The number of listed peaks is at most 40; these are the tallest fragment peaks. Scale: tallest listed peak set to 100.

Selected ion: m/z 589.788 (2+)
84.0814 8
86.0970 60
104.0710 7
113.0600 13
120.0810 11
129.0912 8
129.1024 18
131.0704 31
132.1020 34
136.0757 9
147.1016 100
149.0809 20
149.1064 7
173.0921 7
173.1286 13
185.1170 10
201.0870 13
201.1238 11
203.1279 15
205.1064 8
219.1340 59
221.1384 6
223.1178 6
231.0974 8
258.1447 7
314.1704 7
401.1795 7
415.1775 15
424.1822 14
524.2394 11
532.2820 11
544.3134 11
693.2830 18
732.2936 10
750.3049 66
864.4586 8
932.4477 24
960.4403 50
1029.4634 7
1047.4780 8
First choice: REYEDGPLSL - 0.99
Mods: none | Bond coverage: 5 of 9 | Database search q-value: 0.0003 | Source protein: Transcription factor E2F7 (E2F7, Q96AV8) | Location: 615-624 | Species: Homo sapiens | Precursor neutral mass: 1177.561 Da
Matched peaks: 86.0970 -> Imm-L/I; 132.1020 -> y1; 136.0757 -> Imm-Y; 201.1238 -> y2-H2O; 219.1340 -> y2; 415.1775 -> b7-H2O++; 424.1822 -> b7++; 524.2394 -> b9++; 693.2830 -> b5; 732.2936 -> b6-H2O; 750.3049 -> b6; 932.4477 -> a8; 960.4403 -> b8; 1029.4634 -> b9-H2O; 1047.4780 -> b9

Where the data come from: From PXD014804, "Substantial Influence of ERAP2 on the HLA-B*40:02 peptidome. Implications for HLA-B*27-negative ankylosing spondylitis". Organism(s): Homo sapiens. Sample details: strain: HMy2.C1R transfected with HLA-B*40:02; material: B lymphoblastoid cells; extract: HLA class I-bound peptides (W6/32 immunoaffinity, acid elution). The workflow contained no protease digestion step. Instrument: Q Exactive; fragmentation: HCD.